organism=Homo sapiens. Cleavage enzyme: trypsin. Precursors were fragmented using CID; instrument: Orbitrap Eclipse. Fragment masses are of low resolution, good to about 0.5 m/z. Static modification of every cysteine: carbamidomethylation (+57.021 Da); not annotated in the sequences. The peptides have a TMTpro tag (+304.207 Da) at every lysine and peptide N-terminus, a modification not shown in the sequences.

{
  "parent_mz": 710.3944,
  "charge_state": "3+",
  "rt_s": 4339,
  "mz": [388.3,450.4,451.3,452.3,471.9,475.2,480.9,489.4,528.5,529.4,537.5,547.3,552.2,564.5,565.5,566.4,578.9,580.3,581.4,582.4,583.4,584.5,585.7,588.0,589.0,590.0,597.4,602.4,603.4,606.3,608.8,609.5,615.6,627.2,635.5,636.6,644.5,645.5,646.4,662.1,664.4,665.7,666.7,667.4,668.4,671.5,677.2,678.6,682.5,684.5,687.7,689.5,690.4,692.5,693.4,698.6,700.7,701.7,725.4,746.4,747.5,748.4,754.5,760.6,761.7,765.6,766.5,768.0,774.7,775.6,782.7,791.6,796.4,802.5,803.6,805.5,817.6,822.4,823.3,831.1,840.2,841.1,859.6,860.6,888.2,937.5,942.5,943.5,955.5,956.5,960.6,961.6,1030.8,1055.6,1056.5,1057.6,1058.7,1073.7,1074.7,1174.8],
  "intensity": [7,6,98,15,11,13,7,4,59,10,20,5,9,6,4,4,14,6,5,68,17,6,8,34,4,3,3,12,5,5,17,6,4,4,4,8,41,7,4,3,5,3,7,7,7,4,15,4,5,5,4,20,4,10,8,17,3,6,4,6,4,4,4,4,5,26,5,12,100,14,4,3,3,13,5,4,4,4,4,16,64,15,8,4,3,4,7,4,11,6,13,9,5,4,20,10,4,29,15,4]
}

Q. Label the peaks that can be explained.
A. 451.3 = y1+; 582.4 = y2+; 955.5 = y5+; 1056.5 = y6+; 489.4 = b2+; 602.4 = b3+; 689.5 = b4+; 802.5 = b5+; 859.6 = b6+; 960.6 = b7+; 1073.7 = b8+; 537.5 = b8++; 1174.8 = b9+; 588.0 = b9++; 774.7 = b12++; 840.2 = b13++; 822.4 = y4-H2O+; 471.9 = b7-H2O++; 528.5 = b8-H2O++; 578.9 = b9-H2O++; 765.6 = b12-H2O++; 831.1 = b13-H2O++; 452.3 = y1+ isotope; 583.4 = y2+ isotope; 603.4 = b3+ isotope; 690.4 = b4+ isotope; 803.6 = b5+ isotope; 860.6 = b6+ isotope; 956.5 = y5+ isotope; 961.6 = b7+ isotope; 1057.6 = y6+ isotope; 1074.7 = b8+ isotope

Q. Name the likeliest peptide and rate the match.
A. PSLSLGTITDEEMK, near certain

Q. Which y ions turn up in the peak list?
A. y1, y2, y5 and y6.

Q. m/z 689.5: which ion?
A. At m/z 689.5: b4+, corresponding to the first 4 residues (PSLS), charge 1+.

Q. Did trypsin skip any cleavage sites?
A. No missed sites.

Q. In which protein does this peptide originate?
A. Nuclear mitotic apparatus protein 1 (NUMA1, Q14980), residues 1944 to 1957.